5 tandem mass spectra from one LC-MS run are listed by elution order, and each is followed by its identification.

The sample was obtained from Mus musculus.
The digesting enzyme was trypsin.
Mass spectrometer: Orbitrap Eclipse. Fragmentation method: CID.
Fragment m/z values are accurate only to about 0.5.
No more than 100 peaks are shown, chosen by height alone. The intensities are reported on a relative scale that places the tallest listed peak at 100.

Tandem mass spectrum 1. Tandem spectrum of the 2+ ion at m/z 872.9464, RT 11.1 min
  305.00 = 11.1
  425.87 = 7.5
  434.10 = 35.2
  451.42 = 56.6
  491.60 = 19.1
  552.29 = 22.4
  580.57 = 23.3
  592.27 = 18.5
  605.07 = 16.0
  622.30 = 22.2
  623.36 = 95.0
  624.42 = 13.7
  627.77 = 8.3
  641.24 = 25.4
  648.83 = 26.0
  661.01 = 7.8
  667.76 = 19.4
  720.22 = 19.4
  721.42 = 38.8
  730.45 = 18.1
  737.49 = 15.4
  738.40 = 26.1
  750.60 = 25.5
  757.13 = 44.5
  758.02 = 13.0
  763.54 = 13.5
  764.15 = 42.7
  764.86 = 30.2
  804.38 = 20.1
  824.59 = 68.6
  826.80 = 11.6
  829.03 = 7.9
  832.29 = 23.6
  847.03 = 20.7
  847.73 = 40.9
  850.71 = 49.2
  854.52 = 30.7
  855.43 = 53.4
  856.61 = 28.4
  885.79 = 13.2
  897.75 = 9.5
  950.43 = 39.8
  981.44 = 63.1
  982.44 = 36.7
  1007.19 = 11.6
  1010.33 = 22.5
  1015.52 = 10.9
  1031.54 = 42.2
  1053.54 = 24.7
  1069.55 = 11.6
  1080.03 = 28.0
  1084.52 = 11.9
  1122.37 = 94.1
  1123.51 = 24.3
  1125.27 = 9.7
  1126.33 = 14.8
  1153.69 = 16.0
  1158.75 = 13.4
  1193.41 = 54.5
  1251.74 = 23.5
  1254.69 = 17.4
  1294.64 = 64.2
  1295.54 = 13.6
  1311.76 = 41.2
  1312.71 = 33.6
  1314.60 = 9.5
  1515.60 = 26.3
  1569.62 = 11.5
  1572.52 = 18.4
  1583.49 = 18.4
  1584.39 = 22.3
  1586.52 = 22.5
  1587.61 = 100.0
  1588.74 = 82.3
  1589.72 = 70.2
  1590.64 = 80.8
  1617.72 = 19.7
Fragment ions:
y(1) +K(+304.21) 451.42
y(2) +T 552.29
y(3) +A 623.36
y(4) +D 738.40
y(6) +NE 981.44
y(9) +GTD 1254.69
y(9)^2 627.77
y(10) +G 1311.76
b(5) 764.15
b(8) +NED 1122.37
b(9) +A 1193.41
b(10) +T 1294.64
b(1) or y(5)^2 434.10
y(3) isotope 624.42
y(6) isotope 982.44
b(8) isotope 1123.51
b(10) isotope 1295.54
y(10) isotope 1312.71
Peptide call: (+304.21)-EGGTDNEDATK(+304.21), probability 0.98
Calculated mass: 1743.8772 Da | Bond coverage: 7 of 10 | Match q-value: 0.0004 | Neutral mass: 1743.878 Da | Residues the ladder does not order: G3-D5, N6-E7

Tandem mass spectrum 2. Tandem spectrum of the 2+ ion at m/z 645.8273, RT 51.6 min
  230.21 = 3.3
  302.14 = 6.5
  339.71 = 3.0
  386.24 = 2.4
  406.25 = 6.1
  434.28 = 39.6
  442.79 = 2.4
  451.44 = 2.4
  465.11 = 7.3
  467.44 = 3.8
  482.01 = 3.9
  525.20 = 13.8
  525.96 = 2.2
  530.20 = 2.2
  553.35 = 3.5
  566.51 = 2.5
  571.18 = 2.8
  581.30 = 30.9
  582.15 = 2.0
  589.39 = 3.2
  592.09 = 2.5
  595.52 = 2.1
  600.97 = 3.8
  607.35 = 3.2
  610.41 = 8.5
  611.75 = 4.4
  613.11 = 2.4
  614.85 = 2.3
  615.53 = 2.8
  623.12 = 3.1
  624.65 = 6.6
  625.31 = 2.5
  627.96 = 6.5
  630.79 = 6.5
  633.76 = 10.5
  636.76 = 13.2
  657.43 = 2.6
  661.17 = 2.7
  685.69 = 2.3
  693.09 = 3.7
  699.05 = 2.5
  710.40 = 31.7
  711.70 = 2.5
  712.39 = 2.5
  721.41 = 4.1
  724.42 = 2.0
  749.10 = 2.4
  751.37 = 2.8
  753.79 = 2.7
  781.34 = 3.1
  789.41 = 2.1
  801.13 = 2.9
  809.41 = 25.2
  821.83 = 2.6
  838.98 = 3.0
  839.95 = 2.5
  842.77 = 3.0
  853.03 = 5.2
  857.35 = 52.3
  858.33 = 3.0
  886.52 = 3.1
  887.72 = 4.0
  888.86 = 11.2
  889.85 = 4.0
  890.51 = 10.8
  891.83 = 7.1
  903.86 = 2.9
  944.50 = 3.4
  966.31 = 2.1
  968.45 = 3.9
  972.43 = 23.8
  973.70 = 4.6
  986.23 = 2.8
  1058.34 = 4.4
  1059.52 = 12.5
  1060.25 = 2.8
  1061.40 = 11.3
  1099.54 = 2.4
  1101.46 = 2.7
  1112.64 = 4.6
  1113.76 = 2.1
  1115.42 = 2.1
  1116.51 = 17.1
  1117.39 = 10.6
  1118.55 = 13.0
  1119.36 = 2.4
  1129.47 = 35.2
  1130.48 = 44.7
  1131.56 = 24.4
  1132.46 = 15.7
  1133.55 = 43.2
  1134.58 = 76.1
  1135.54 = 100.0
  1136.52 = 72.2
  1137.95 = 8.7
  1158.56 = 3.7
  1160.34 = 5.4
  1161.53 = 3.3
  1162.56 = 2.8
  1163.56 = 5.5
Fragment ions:
y(6) 710.40
y(7) +F 857.35
b(1) +(+304.21)-E 434.28
b(2) +F 581.30
b(4) +PM 809.41
b(5) +Y 972.43
b(6) +S 1059.52
b(7) +G 1116.51
y(3)-NH3 302.14
a(1) 406.25
a(2) 553.35
a(5) 944.50
precursor-H2O^2 636.76
b(2) isotope 582.15
y(7) isotope 858.33
b(7) isotope 1117.39
Peptide call: (+304.21)-EFPMYSGR, probability 0.99
Calculated mass: 1289.6399 Da | Bond coverage: 6 of 7 | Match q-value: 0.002 | Neutral mass: 1289.640 Da | Residues the ladder does not order: P3-M4

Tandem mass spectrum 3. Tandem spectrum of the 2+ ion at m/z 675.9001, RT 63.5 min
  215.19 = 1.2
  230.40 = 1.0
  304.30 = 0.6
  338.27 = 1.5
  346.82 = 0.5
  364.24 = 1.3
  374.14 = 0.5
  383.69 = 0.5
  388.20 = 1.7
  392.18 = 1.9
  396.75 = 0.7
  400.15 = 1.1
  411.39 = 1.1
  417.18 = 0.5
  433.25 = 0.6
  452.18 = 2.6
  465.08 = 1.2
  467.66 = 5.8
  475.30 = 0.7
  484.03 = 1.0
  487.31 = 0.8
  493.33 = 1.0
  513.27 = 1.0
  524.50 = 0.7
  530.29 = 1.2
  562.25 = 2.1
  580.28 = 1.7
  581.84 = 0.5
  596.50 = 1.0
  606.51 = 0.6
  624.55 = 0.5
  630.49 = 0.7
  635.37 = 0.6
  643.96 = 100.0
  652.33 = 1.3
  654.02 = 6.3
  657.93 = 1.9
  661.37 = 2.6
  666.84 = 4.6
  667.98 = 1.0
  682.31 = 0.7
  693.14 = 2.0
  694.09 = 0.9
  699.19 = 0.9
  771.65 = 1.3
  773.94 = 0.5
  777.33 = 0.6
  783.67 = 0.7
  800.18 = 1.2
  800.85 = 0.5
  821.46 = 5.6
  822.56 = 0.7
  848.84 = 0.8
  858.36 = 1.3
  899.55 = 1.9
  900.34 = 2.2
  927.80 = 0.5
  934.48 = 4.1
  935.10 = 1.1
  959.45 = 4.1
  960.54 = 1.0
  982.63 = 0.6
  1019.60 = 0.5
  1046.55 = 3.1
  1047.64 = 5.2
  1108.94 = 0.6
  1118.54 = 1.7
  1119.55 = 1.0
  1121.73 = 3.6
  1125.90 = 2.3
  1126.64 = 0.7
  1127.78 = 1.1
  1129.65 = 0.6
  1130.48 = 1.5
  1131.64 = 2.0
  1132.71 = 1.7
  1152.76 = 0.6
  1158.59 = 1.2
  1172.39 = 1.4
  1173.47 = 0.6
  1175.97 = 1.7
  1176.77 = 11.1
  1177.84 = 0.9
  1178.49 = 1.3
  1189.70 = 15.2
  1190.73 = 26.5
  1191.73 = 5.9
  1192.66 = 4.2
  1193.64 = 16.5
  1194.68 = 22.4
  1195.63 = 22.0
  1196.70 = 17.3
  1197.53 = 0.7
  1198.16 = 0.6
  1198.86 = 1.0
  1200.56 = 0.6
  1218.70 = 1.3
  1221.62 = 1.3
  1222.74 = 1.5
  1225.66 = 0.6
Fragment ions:
y(8) 959.45
b(5) 821.46
b(6) +L 934.48
b(7) +L 1047.64
b(8) +E 1176.77
b(3)-H2O 562.25
precursor-H2O^2 666.84
b(5) isotope 822.56
y(8) isotope 960.54
b(8) isotope 1177.84
Peptide call: (+304.21)-STSIQLLER, probability 0.90
Calculated mass: 1349.7839 Da | Bond coverage: 5 of 8 | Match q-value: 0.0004 | Neutral mass: 1349.786 Da | Residues the ladder does not order: T2-Q5

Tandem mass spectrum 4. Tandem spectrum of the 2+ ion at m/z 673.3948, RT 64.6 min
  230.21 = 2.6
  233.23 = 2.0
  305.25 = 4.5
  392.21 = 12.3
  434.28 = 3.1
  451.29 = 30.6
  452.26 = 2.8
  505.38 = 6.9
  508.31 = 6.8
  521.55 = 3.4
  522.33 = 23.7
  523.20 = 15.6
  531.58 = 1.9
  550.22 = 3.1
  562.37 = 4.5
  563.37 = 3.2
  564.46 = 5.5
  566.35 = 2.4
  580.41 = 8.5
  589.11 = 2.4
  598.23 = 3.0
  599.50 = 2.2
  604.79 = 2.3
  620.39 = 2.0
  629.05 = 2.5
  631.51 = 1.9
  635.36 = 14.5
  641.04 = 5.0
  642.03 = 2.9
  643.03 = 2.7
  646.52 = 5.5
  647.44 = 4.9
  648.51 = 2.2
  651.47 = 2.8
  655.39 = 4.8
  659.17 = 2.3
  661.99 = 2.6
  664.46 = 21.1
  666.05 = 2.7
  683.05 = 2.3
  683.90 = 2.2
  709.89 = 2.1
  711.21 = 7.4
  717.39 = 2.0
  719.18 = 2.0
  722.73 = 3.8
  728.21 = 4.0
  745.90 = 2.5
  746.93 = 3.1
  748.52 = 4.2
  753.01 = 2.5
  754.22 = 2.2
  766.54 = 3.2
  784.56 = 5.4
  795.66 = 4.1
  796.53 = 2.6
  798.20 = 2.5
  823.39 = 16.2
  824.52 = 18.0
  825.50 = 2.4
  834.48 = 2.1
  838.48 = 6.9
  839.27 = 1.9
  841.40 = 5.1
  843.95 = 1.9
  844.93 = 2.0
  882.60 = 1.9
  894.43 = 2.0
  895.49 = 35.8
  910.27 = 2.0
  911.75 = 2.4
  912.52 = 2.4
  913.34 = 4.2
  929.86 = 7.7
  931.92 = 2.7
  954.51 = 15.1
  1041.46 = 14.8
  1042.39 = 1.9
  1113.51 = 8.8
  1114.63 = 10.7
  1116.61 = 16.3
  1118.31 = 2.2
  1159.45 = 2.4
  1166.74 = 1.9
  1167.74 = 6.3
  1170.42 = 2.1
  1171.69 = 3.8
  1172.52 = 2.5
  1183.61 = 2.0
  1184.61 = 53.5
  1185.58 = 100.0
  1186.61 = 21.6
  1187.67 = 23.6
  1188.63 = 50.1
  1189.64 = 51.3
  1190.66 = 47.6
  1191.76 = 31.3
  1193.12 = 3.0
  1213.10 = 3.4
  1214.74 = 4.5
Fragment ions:
y(1) +K(+304.21) 451.29
y(2) +A 522.33
y(3) +L 635.36
y(4) +M 766.54
y(5) +G 823.39
y(6) +M 954.51
b(1) +(+304.21)-S 392.21
b(3) +MG 580.41
b(4) +M 711.21
b(5) +L 824.52
b(6) +A 895.49
y(1)-NH3 434.28
b(3)-H2O 562.37
precursor-H2O^2 664.46
y(1) isotope 452.26
b(5) isotope 825.50
Peptide call: (+304.21)-SMGMLAK(+304.21), probability 0.99
Calculated mass: 1344.7755 Da | Bond coverage: 6 of 6 | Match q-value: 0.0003 | Neutral mass: 1344.775 Da | Residues the ladder does not order: none

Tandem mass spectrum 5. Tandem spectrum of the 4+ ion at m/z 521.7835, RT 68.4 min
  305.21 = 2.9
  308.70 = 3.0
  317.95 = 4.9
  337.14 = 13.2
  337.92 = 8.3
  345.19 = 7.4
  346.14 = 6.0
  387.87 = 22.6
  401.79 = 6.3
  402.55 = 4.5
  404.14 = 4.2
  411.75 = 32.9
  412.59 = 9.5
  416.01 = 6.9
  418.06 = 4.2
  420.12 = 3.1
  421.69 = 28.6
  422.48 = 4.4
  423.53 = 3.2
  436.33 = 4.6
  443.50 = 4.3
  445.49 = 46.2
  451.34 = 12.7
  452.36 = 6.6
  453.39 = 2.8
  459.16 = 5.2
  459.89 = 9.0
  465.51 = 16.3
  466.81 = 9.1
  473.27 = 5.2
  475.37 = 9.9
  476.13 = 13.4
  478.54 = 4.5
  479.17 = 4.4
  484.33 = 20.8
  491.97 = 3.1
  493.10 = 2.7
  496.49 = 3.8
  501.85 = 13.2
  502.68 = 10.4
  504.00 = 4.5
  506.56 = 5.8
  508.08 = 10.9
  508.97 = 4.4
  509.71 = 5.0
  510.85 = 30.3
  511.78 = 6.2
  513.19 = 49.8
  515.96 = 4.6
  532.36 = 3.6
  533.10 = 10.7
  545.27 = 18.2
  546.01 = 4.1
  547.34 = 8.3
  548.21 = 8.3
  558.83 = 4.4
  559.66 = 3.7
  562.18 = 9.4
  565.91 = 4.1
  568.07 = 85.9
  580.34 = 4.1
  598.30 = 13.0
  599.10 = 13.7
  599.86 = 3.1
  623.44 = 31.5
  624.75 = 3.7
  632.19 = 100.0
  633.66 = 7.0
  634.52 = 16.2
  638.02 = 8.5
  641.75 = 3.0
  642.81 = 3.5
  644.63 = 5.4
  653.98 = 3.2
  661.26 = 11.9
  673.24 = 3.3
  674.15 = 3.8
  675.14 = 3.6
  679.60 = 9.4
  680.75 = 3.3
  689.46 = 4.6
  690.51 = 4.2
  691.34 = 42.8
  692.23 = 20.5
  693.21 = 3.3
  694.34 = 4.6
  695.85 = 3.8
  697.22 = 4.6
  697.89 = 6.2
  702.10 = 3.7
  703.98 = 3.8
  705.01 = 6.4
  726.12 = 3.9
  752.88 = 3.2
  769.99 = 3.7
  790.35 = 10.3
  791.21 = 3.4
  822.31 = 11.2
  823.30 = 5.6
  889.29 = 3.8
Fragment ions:
y(1) +K(+304.21) 451.34
y(5)^2 445.49
y(6)^2 +M 510.85
y(7)^2 +N 568.07
y(8)^2 +Q 632.19
y(8)^3 421.69
y(9)^3 +M 465.51
b(2) +(+304.21)-LE 547.34
b(3) +S 634.52
b(4) +G 691.34
b(5) +M 822.31
b(5)^2 411.75
b(6)^2 +Q 476.13
b(7)^2 +N 533.10
b(8)^2 +M 598.30
b(6)-H2O^2 466.81
b(4) isotope 692.23
b(5) isotope 823.30
Peptide call: (+304.21)-LESGMQNMSIHTK(+304.21), probability 0.99
Calculated mass: 2083.1051 Da | Bond coverage: 8 of 12 | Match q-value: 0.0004 | Neutral mass: 2083.105 Da | Residues the ladder does not order: L1-E2, S9-T12